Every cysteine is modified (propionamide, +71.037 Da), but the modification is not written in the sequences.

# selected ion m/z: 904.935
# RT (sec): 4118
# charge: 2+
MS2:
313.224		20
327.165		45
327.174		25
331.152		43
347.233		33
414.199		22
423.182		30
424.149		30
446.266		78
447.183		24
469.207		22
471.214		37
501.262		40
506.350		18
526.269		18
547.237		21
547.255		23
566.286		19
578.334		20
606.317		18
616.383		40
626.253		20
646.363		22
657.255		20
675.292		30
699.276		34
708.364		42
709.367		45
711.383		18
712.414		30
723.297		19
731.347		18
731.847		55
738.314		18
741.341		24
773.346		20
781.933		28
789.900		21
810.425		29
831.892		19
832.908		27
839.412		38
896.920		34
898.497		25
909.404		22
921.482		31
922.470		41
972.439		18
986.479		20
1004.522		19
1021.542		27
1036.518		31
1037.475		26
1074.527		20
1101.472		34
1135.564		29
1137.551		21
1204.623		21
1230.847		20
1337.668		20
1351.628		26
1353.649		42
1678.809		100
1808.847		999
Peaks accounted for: 446.266 [y4]; 657.255 [b6-NH3]; 708.364 [y6]; 731.347 [y13-H2O++]; 731.847 [y13-NH3++]; 773.346 [b7]; 839.412 [y15++]; 921.482 [y8]; 1036.518 [y9]; 1101.472 [b10]; 1135.564 [y10]; 1351.628 [y12]; 1808.847 [p]
First choice: MPTQSEVDNVFDTGLR (0.90)
Modifications: none | Elemental formula: C76H121N21O28S | Intensity explained: 50% | Backbone bonds with an ion: 7 of 15 | Measured neutral mass: 1807.855 Da | Stretches of unproven order: P2-Q4, S5-E6, N9-V10, F11-D12, T13-R16

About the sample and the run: Species: Homo sapiens. Experimental condition: material: cerebral cortex; clinical group: chronic traumatic encephalopathy; extract: sarkosyl-insoluble fraction. For digestion, trypsin was used. Analysis was carried out on timsTOF Pro.